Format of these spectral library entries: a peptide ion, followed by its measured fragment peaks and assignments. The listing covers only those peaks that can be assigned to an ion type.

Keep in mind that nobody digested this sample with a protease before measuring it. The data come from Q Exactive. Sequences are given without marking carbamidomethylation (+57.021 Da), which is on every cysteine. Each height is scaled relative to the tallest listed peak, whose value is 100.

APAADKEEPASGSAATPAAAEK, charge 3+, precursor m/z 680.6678
Masse 586.320 Int. 100 = y6
Masse 758.404 Int. 53 = y8
Masse 687.366 Int. 47 = y7
Masse 141.102 Int. 33 = a2
Masse 169.097 Int. 29 = b2
Masse 812.380 Int. 26 = b8
Masse 829.443 Int. 26 = y9
Masse 240.134 Int. 24 = b3
Masse 973.499 Int. 19 = y11
Masse 311.171 Int. 19 = b4
Masse 980.471 Int. 12 = b10
Masse 347.193 Int. 11 = y3
Masse 355.161 Int. 11 = int PAAD
Masse 916.473 Int. 11 = y10
Masse 597.276 Int. 8 = b13-H2O++
Masse 293.663 Int. 8 = y6++
Masse 256.129 Int. 8 = int PAS
Masse 909.430 Int. 8 = b9
Masse 440.215 Int. 7 = int PAAAE
Masse 418.228 Int. 6 = y4
Masse 283.177 Int. 6 = a4
Masse 244.129 Int. 5 = int DK
ID confidence: very high

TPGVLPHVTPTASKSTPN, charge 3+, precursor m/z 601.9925
Masse 230.113 Int. 100 = y2
Masse 902.456 Int. 81 = y9
Masse 171.113 Int. 61 = a2
Masse 199.108 Int. 46 = b2
Masse 235.119 Int. 45 = int PH
Masse 401.235 Int. 43 = b8++
Masse 351.700 Int. 41 = b7++
Masse 702.394 Int. 36 = b7
Masse 451.732 Int. 34 = y9++
Masse 254.150 Int. 32 = int PGV
Masse 1003.504 Int. 30 = y10
Masse 704.356 Int. 28 = y7
Masse 805.405 Int. 23 = y8
Masse 155.082 Int. 23 = int PG
Masse 485.272 Int. 23 = int PTASK
Masse 668.846 Int. 22 = y13++
Masse 633.318 Int. 20 = y6
Masse 256.129 Int. 20 = b3
Masse 885.429 Int. 18 = y9-NH3
Masse 435.236 Int. 18 = int PHVT
Masse 181.097 Int. 17 = b2-H2O
Masse 392.229 Int. 17 = b8-H2O++
Masse 367.234 Int. 17 = int PGVL
Masse 334.188 Int. 17 = int PHV
Masse 801.463 Int. 17 = b8
Masse 213.087 Int. 14 = y2-NH3
Masse 327.203 Int. 14 = a4
Masse 355.198 Int. 14 = b4
Masse 464.286 Int. 13 = int PGVLP
Masse 216.134 Int. 13 = int SK
Masse 684.384 Int. 12 = b7-H2O
Masse 502.257 Int. 12 = y10++
Masse 450.271 Int. 11 = b5-H2O
Masse 237.135 Int. 11 = int HV
Masse 331.162 Int. 11 = y3
Masse 568.309 Int. 11 = y17+++
Masse 565.334 Int. 10 = b6
Masse 803.435 Int. 9 = y16++
Masse 342.695 Int. 9 = b7-H2O++
Masse 442.754 Int. 9 = b9-H2O++
Masse 357.176 Int. 9 = int PTAS
Masse 201.124 Int. 9 = int VT
ID confidence: very high

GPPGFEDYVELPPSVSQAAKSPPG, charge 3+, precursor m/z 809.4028
Masse 270.145 Int. 100 = y3
Masse 173.092 Int. 36 = y2
Masse 611.824 Int. 29 = y13++
Masse 1204.551 Int. 24 = b11
Masse 1091.466 Int. 16 = b10
Masse 643.272 Int. 15 = int PPGFED
Masse 738.379 Int. 12 = y8-NH3
Masse 357.178 Int. 11 = y4
Masse 863.356 Int. 7 = b8
Masse 962.423 Int. 6 = b9
Masse 185.092 Int. 6 = int PS
Masse 556.310 Int. 6 = y6
Masse 157.098 Int. 6 = int PS-CO
Masse 485.273 Int. 5 = y5
Masse 1186.546 Int. 5 = b11-H2O
Masse 264.135 Int. 5 = int PPS-H2O
Masse 596.307 Int. 5 = int PPSVSQ
Masse 282.145 Int. 4 = int PPS
Masse 1125.598 Int. 4 = y12
Masse 585.268 Int. 4 = b6
Masse 456.225 Int. 4 = b5
Masse 755.405 Int. 4 = y8
Masse 381.213 Int. 4 = int PPSV
Masse 845.353 Int. 4 = b8-H2O
Masse 528.247 Int. 4 = int PPGFE
Masse 399.204 Int. 4 = int PPGF
Masse 252.134 Int. 4 = b3
Masse 155.082 Int. 3 = b2
Masse 195.113 Int. 3 = int PP
ID confidence: very high

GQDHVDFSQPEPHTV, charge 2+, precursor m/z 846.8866
Masse 235.119 Int. 100 = int PH
Masse 453.246 Int. 73 = y4
Masse 435.235 Int. 49 = y4-H2O
Masse 1014.428 Int. 46 = b9
Masse 1240.526 Int. 44 = b11
Masse 438.174 Int. 43 = b4
Masse 537.243 Int. 41 = b5
Masse 679.343 Int. 41 = y6
Masse 509.248 Int. 37 = a5
Masse 652.268 Int. 33 = b6
Masse 410.178 Int. 25 = a4
Masse 996.417 Int. 23 = b9-H2O
Masse 799.336 Int. 20 = b7
Masse 838.375 Int. 19 = precursor-NH3++
Masse 1156.529 Int. 19 = y10
Masse 207.124 Int. 19 = int PH-CO
Masse 338.182 Int. 16 = y3-H2O
Masse 886.375 Int. 16 = b8
Masse 1255.600 Int. 14 = y11
Masse 253.093 Int. 14 = int DH
Masse 225.098 Int. 9 = int DH-CO
Masse 837.880 Int. 9 = precursor-H2O++
Masse 336.166 Int. 9 = int PHT
Masse 661.331 Int. 8 = y6-H2O
Masse 227.103 Int. 8 = int PE
Masse 356.192 Int. 7 = y3
Masse 1041.499 Int. 7 = y9
Masse 352.161 Int. 6 = int DHV
Masse 1138.522 Int. 6 = y10-H2O
Masse 239.114 Int. 6 = int HT
Masse 737.824 Int. 6 = b13++
Masse 868.357 Int. 6 = b8-H2O
Masse 199.108 Int. 4 = int PE-CO
ID confidence: very high

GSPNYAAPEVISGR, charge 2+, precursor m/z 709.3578
Masse 757.421 Int. 100 = y7
Masse 828.458 Int. 66 = y8
Masse 899.495 Int. 64 = y9
Masse 212.103 Int. 30 = int PN
Masse 1062.560 Int. 29 = y10
Masse 375.167 Int. 18 = int PNY
Masse 1176.602 Int. 13 = y11
Masse 446.203 Int. 8 = int PNYA
Masse 227.102 Int. 7 = int PE
Masse 184.108 Int. 7 = int PN-CO
Masse 637.331 Int. 7 = y12++
Masse 531.326 Int. 6 = y5
Masse 432.257 Int. 6 = y4
Masse 517.242 Int. 5 = int PNYAA
Masse 319.172 Int. 3 = y3
Masse 519.221 Int. 3 = b5
Masse 660.369 Int. 2 = y6
Masse 326.172 Int. 2 = int PEV
Masse 379.214 Int. 2 = y7++
Masse 199.108 Int. 2 = int PE-CO
Masse 278.113 Int. 2 = int NY
Masse 644.273 Int. 2 = b7-NH3
Masse 250.119 Int. 2 = int NY-CO
Masse 298.139 Int. 2 = int APE
Masse 572.249 Int. 2 = b6-H2O
Masse 175.119 Int. 2 = y1
Masse 349.151 Int. 1 = int NYA
Masse 338.147 Int. 1 = b4-H2O
Masse 201.124 Int. 1 = int IS
Masse 183.113 Int. 1 = int IS-H2O
Masse 240.134 Int. 1 = int AAP
ID confidence: very high